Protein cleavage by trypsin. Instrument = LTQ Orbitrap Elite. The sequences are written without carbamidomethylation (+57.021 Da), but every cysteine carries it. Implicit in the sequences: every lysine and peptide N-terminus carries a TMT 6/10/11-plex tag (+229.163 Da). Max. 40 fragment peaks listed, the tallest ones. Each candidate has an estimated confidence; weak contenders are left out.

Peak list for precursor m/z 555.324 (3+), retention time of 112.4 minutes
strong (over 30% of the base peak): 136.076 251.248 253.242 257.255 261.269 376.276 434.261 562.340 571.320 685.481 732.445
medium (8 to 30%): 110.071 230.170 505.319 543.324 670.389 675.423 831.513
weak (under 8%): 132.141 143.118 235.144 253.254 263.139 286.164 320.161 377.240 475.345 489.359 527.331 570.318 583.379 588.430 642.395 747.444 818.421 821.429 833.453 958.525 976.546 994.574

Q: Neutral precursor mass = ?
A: 1662.950 Da, which is the difference m/z − 1.00728 multiplied by 3.

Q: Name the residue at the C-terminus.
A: That is lysine (K).

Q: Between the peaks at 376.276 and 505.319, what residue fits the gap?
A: For a gap of 129.043, the match is glutamate (E), with residue mass 129.043.

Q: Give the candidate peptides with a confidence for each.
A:
1. FGHVYVGIGEK, 0.99

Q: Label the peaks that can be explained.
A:
y1	376.276
y2	505.319
y3	562.340
y4	675.423
y5	732.445
y6	831.513
y7	994.574
b1	377.240
b2	434.261
b3	571.320
b3^2	286.164
b4	670.389
b5	833.453
a3	543.324
a4	642.395
VY-CO internal	235.144
VY internal	263.139
YVG internal	320.161
Imm-H	110.071
Imm-Y	136.076
whole tag	230.170

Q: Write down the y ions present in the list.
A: y1, y2, y3, y4, y5, y6 and y7.

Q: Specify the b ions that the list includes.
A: b1, b2, b3, b4 and b5.

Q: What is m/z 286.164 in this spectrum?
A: m/z 286.164 corresponds to b3^2, i.e. the first 3 residues (FGH), charge 2+.